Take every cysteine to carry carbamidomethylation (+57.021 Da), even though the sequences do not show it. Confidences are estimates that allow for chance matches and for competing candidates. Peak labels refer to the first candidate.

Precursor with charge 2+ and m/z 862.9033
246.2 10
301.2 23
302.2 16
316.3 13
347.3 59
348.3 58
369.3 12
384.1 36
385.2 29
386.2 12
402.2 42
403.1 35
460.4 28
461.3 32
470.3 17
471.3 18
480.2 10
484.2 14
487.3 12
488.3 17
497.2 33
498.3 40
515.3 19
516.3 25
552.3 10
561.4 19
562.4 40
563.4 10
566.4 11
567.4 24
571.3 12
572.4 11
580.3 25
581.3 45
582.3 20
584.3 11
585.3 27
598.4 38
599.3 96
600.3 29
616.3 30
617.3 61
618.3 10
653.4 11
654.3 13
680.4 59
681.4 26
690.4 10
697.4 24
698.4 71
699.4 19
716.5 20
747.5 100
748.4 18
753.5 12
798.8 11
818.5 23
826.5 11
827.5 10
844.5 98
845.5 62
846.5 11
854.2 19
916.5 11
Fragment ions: 488.3 -> y4+, 616.3 -> y5+, 753.5 -> y6+, 916.5 -> y7+, 470.3 -> y4-H2O+, 471.3 -> y4-NH3+, 654.3 -> b6-H2O+, 515.3 -> a5+, 854.2 -> precursor-H2O++
Possible identities:
1) ENLGEEHYHQEALR, 0.90
Modified residues: none; Precursor error: +0.4 ppm; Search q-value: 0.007; Observed mass: 1723.792 Da; Order not fixed by the main ion series: E1-H7, E11-R14

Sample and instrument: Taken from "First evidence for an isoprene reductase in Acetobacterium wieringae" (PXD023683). Sample details: organism: enrichment culture (Acetobacterium wieringae and Comamonas sp.); material: cells; medium: H2/bicarbonate minimal medium; treatment: isoprene; time: 10 days. Protease used: trypsin. Recorded with HCD fragmentation (instrument: Orbitrap Fusion Lumos). The fragment scans are low resolution (about ±0.5 m/z).